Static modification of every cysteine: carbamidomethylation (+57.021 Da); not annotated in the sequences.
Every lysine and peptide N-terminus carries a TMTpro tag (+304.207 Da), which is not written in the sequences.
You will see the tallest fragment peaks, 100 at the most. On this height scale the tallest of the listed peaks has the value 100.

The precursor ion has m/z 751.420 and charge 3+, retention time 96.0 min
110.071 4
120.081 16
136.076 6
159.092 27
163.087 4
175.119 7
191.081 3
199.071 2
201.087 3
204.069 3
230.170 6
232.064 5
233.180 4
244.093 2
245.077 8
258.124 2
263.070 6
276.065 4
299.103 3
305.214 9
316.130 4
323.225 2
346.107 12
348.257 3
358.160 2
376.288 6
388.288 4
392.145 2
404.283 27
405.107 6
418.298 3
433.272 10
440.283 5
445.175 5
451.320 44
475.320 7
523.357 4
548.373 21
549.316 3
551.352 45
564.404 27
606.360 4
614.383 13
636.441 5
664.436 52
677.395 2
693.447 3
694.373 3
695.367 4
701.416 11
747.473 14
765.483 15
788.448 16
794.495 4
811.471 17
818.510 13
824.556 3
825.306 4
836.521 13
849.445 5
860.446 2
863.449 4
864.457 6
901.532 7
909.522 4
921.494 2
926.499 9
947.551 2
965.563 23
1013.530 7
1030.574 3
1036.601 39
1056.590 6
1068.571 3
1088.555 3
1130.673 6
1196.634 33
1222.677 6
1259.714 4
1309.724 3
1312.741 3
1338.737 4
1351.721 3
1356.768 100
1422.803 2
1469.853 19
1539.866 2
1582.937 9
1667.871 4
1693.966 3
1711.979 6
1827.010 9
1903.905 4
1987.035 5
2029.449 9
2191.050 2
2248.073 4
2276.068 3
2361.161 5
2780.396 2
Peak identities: 451.320: y1 | 614.383: y2 | 701.416: y3 | 788.448: y4 | 901.532: y5 | 1030.574: y6 | 404.283: b1 | 551.352: b2 | 664.436: b3 | 765.483: b4 | 836.521: b5 | 965.563: b6 | 1036.601: b7 | 1222.677: b8 | 1351.721: b9 | 747.473: b4-18 | 818.510: b5-18 | 947.551: b6-18 | 376.288: a1 | 523.357: a2 | 636.441: a3 | 201.087: internal AE | 258.124: internal AW | 316.130: internal WE | 120.081: Imm-F | 136.076: Imm-Y | 159.092: Imm-W | 305.214: tag ion
Call: VFLTAEAWELSSYK, 99%
Mods: only the fixed ones
Formula: C94[13C]14H164N18[15N]4O29
Explained intensity: 46%

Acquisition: The origin of the sample is Rattus norvegicus. The protease here was trypsin. The instrument in this experiment was Q Exactive HF.